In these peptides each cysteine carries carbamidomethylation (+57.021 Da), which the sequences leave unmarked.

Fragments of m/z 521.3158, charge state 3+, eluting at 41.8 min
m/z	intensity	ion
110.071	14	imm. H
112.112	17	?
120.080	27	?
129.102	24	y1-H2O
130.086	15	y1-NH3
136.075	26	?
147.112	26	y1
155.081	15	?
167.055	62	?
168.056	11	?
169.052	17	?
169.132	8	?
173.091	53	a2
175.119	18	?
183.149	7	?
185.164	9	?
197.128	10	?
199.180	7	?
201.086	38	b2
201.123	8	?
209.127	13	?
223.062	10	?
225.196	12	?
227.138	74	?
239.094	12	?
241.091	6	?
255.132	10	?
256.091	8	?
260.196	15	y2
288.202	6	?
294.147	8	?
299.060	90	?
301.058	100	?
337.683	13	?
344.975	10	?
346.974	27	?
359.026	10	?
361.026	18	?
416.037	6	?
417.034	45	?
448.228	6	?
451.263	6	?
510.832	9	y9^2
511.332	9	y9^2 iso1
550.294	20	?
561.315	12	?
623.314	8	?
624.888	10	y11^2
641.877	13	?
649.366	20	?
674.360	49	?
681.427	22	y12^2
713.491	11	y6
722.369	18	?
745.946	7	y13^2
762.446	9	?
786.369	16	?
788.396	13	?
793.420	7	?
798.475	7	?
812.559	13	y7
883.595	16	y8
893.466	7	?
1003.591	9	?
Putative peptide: AELLDHAVLLQVIK
Conf.: 99%
Modified residues: none | Matched intensity: 23% | Stretches of unproven order: L4-D5, L9-V12

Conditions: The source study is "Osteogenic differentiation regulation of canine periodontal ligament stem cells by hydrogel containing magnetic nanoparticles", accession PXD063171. Species sampled: Canis lupus lupus. Proteins extracted in urea/TEAB with protease inhibitor (EasyPep kit), reduced with TCEP, alkylated with iodoacetamide, digested 3 h, cleaned up, dried and resuspended in 0.1% formic acid; analysed on a Q Exactive. Recorded for this sample: material: periodontal ligament stem cells. The enzyme used for digestion was trypsin. Run on Q Exactive.